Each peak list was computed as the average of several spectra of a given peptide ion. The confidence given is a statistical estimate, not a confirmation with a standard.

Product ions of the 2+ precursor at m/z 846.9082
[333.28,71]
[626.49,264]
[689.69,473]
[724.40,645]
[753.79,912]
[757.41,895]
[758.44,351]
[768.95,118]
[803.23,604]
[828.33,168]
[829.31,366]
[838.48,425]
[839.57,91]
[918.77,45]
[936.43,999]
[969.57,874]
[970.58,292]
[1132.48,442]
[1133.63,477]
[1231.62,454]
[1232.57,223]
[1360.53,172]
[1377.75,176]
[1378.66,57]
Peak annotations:
333.28	y3 +DQA
757.41	y7
969.57	y9 +PD
724.40	b6
936.43	b8 +PD
1132.48	b10 +PV
1231.62	b11 +V
1360.53	b12 +E
626.49	b6-H3PO4
1133.63	b11-H3PO4
1377.75	b13-H3PO4
689.69	b13-H3PO4++
753.79	b14-H3PO4++
758.44	y7 isotope
970.58	y9 isotope
1232.57	b11 isotope
1378.66	b13-H3PO4 isotope
Peptide call: [Dimethyl]-ALSTS[Phospho]K[Dimethyl]PDPVVEDQA
Match confidence: 0.45
Could also be: [Dimethyl]-ALST[Phospho]SK[Dimethyl]PDPVVEDQA (prob. 0.35); [Dimethyl]-ALS[Phospho]TSK[Dimethyl]PDPVVEDQA (prob. 0.20)
Species: Arabidopsis thaliana

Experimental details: The sample derives from Arabidopsis thaliana. Precursors were fragmented using CID. Expect fragment mass errors of up to 0.5 m/z.